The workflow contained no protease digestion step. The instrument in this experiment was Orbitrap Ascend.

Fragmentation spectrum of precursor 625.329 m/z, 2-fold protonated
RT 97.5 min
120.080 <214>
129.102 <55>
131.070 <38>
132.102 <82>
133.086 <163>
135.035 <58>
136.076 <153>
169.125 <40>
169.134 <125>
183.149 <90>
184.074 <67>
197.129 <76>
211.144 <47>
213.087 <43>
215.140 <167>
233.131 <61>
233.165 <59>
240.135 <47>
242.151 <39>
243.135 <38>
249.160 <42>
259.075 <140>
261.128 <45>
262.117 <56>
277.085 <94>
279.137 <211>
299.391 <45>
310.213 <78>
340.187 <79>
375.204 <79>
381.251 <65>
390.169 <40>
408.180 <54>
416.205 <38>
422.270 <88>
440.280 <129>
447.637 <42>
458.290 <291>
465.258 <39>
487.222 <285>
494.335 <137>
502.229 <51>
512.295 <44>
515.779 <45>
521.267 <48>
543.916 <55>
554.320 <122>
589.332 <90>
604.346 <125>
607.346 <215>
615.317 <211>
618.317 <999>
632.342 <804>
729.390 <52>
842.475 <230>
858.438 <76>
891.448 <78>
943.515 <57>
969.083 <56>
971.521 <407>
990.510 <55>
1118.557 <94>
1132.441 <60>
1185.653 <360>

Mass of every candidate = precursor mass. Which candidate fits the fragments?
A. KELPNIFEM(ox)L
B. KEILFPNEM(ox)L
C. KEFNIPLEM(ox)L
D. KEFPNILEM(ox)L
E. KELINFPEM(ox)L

C

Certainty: 0.99
Fragment ions:
m/z 120.080: imm(F)
m/z 132.102: y1
m/z 183.149: int(IP-CO)
m/z 211.144: int(IP)
m/z 215.140: y2-CH4SO
m/z 240.135: b2-H2O
m/z 243.135: int(LE)
m/z 259.075: int(EM(ox)-H2O)
m/z 261.128: y2-H2O
m/z 262.117: int(FN)
m/z 277.085: int(EM(ox))
m/z 279.137: y2
m/z 340.187: int(PLE)
m/z 375.204: int(FNI)
m/z 390.169: y3-H2O
m/z 408.180: y3
m/z 487.222: int(PLEM(ox))
m/z 502.229: b4-NH3
m/z 521.267: y4
m/z 554.320: y5-CH4SO
m/z 604.346: a5
m/z 615.317: b5-NH3
m/z 618.317: y5
m/z 632.342: b5
m/z 729.390: b6
m/z 842.475: b7
m/z 971.521: b8
m/z 1118.557: b9